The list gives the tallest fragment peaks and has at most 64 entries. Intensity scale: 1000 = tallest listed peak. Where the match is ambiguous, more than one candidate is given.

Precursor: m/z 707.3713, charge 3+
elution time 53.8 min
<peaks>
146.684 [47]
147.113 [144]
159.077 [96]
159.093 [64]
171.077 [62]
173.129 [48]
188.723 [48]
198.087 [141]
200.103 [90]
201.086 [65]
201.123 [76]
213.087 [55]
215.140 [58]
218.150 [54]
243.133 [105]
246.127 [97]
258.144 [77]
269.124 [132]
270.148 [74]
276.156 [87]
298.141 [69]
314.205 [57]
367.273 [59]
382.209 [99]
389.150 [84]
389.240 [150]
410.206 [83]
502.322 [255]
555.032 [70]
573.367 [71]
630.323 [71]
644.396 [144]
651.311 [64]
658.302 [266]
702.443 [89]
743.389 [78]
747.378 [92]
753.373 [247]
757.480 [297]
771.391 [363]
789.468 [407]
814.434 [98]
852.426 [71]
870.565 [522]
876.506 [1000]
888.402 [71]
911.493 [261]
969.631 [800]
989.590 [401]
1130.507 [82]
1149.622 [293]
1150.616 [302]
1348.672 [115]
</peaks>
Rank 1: GASAEELLAQC[+57.0215]LSSSLLLEK picked at isotope +1 [0.90]
Mods: carbamidomethylation on C11; Molecular formula: C90H155N23O33S; Theoretical neutral mass: 2118.0878 Da; Matched intensity: 56%
Assigned peaks:
147.113	y1
173.129	internal LS-CO
198.087	b3-H2O
200.103	internal AQ
201.086	internal AE
201.123	internal LS
215.140	internal EL-CO
243.133	internal EL
258.144	y2-H2O
269.124	b4-H2O
276.156	y2
389.240	y3
502.322	y4
658.302	b7
702.443	y6
753.373	b8-H2O
771.391	b8
789.468	y7
876.506	y8
989.590	y9
1130.507	b11
1149.622	y10
1150.616	y10+i
Likely interfering peptide: GTTSVVIIAAELLK/2 at m/z 707.93, with b2 159.077, y6 644.396, y7 757.480, y8 870.565, y9 969.631

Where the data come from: Source organism: Homo sapiens. Sample conditions: run type: fraction series; strain: Hep3B; material: cells; health: hepatocellular carcinoma; method: Q Exactive, data-dependent LC-MS/MS; fraction: fraction 12. These are HCD spectra.